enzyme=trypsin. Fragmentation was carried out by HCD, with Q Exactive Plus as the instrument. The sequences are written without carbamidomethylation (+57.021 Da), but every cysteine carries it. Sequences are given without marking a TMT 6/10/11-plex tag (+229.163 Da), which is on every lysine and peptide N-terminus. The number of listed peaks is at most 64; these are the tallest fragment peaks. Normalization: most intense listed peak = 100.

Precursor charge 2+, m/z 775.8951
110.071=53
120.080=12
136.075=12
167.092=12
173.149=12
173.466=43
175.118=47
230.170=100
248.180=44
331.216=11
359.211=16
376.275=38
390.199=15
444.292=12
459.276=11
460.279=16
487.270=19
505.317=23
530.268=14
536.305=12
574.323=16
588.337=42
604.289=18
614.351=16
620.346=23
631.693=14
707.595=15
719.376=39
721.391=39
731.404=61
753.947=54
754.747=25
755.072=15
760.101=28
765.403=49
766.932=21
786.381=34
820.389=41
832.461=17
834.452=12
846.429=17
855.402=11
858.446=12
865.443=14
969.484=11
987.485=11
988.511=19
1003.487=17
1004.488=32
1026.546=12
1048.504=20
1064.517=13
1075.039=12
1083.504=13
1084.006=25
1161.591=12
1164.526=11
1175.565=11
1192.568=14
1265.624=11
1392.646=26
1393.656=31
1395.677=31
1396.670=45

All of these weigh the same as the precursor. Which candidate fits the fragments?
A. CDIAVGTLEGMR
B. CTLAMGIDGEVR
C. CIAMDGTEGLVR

Answer: C
Tally of matched b and y ions: 3 for A, 3 for B and 10 for C.

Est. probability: 0.99
Ion assignments: 175.118 [y1], 444.292 [y4], 731.404 [y7], 846.429 [y8], 1048.504 [y10], 1161.591 [y11], 390.199 [b1], 574.323 [b3], 820.389 [b5], 1164.526 [b9], 230.170 [whole tag]
Probable second peptide in the scan: MVQMLTNNTGVEHIQADQHTDEK (4+), giving 376.275 [y1], 460.279 [b2], 505.317 [y2], 588.337 [b3], 620.346 [y3], 719.376 [b4], 721.391 [y4], 832.461 [b5], 858.446 [y5]